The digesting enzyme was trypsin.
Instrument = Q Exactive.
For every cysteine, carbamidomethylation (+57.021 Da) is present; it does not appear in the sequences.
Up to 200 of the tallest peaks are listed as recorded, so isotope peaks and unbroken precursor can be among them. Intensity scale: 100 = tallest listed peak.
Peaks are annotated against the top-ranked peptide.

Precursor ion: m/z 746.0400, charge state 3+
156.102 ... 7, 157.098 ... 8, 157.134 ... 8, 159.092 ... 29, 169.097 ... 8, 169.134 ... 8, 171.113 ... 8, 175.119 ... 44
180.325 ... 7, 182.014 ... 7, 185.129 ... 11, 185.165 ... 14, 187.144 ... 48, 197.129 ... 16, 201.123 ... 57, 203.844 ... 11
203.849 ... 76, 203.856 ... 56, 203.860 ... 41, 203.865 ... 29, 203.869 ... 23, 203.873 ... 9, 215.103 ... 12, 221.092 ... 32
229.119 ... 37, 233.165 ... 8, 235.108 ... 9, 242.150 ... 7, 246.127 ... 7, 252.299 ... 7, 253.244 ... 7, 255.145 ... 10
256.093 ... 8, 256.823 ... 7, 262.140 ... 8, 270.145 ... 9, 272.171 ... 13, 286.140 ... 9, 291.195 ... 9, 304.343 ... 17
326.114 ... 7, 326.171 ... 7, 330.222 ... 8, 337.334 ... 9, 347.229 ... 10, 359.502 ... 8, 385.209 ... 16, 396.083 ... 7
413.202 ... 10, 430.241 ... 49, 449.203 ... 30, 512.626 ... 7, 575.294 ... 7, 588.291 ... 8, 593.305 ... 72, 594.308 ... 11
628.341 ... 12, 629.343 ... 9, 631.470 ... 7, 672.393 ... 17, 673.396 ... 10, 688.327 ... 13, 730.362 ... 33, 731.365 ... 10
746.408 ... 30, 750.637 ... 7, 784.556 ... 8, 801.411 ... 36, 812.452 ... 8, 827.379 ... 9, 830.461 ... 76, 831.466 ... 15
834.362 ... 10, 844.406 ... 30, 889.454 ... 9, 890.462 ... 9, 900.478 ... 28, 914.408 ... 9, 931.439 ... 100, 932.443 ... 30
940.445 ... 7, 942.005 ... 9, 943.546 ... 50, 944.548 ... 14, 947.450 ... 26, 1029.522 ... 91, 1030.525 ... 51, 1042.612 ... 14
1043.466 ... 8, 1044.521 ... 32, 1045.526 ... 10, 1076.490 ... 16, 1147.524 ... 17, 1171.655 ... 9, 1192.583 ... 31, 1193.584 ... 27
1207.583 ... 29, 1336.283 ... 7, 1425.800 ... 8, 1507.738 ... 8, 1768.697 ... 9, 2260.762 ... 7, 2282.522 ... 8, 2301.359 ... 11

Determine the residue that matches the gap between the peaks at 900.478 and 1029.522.
A residue mass of 129.043, that of glutamate (E), matches the observed gap of 129.044.

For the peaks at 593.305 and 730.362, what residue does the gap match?
With a residue mass of 137.059, histidine (H) matches the gap of 137.057.

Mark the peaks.
175.119: y1 +R
272.171: y2 +P
430.241: y4 +SA
593.305: y5 +Y
730.362: y6 +H
844.406: y7 +N
931.439: y8 +S
1044.521: y9 +I
1207.583: y10 +Y
688.327: b6
801.411: b7 +L
900.478: b8 +V
1029.522: b9 +E
1192.583: b10 +Y
947.450: b16^2
255.145: y2-NH3
575.294: y5-H2O
827.379: y7-NH3
914.408: y8-NH3
197.129: b2-H2O
187.144: a2
169.097: int(AP)
201.123: int(IS)
229.119: int(DL)
594.308: y5 M+1
731.365: y6 M+1
932.443: y8 M+1
1030.525: b9 M+1
1045.526: y9 M+1
1193.584: b10 M+1

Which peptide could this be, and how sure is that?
{"TISRDDLVEYISNHYSAPR": 0.99}

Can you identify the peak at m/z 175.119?
The signal at m/z 175.119 corresponds to y1, namely the last residue (R), charge 1+.